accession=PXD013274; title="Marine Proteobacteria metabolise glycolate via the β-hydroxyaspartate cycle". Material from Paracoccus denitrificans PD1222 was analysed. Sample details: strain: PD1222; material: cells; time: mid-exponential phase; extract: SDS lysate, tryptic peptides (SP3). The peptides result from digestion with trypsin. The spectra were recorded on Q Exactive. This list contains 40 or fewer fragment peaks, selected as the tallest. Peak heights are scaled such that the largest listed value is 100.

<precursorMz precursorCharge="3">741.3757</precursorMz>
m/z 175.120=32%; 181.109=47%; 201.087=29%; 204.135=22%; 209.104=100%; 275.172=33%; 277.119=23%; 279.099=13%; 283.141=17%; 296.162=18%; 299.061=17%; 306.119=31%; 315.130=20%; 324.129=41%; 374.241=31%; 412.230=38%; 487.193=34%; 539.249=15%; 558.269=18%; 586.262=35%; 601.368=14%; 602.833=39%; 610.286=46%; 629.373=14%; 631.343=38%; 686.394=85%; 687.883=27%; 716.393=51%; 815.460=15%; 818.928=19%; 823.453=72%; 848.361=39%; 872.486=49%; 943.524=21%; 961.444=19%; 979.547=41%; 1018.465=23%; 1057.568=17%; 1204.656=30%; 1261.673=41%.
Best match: HADYVFDIGPGAGVHGGQVVAR, 99%
Error: +1.1 ppm | Share of listed intensity explained: 68%
Assignments:
- 175.120: y1
- 629.373: y6
- 686.394: y7
- 823.453: y8
- 412.230: y8^2
- 979.547: y10
- 1204.656: y13
- 602.833: y13^2
- 1261.673: y14
- 631.343: y14^2
- 687.883: y15^2
- 818.928: y17^2
- 209.104: b2
- 324.129: b3
- 487.193: b4
- 586.262: b5
- 848.361: b7
- 961.444: b8
- 1018.465: b9
- 558.269: b10^2
- 306.119: b3-H2O
- 181.109: a2
- 279.099: internal DY
- 283.141: internal GPGA